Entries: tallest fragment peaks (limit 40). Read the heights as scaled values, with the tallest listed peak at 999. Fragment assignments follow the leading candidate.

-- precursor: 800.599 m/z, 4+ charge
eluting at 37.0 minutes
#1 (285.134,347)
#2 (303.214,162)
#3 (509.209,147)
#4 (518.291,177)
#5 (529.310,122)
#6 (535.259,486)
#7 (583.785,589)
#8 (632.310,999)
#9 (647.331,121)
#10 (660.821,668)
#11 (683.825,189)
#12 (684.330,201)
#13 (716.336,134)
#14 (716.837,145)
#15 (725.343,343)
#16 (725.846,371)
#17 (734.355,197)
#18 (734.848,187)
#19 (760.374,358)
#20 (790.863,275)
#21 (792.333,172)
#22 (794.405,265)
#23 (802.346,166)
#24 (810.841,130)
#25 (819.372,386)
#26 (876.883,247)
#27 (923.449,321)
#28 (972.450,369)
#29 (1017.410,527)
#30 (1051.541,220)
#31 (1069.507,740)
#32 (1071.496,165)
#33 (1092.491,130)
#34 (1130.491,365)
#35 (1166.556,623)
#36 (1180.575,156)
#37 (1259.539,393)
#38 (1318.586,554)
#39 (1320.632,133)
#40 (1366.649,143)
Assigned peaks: 303.214 [y2+], 529.310 [y4+], 760.374 [y6+], 972.450 [y8+], 1069.507 [y9+], 535.259 [y9++], 1166.556 [y10+], 583.785 [y10++], 632.310 [y11++], 1320.632 [y12+], 660.821 [y12++], 725.343 [y13++], 790.863 [y14++], 819.372 [y15++], 876.883 [y16++], 1017.410 [b10+], 509.209 [b10++], 1130.491 [b11+], 1259.539 [b12+], 716.336 [y13-H2O++], 716.837 [y13-NH3++], 725.846 [y13++ M+1]
Plausible peptides:
1. STSVDHSSTDLESTDGMEGPPPPDAC[Carbamidomethyl]PEKR (0.99)
Modified residues: carbamidomethylation on C26
Cleavages seen: 15 of 29
Protein: Uncharacterized protein KIAA1671 (KIAA1671, Q9BY89)
Observed mass: 3198.367 Da
Order not shown by the fragments: S1-D10, S13-T14, P23-D24, A25-C26, P27-E28, K29-R30

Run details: The sample is from Homo sapiens. The sample: strain: LoVo. The proteins had been digested by trypsin. Fragmentation was done with HCD.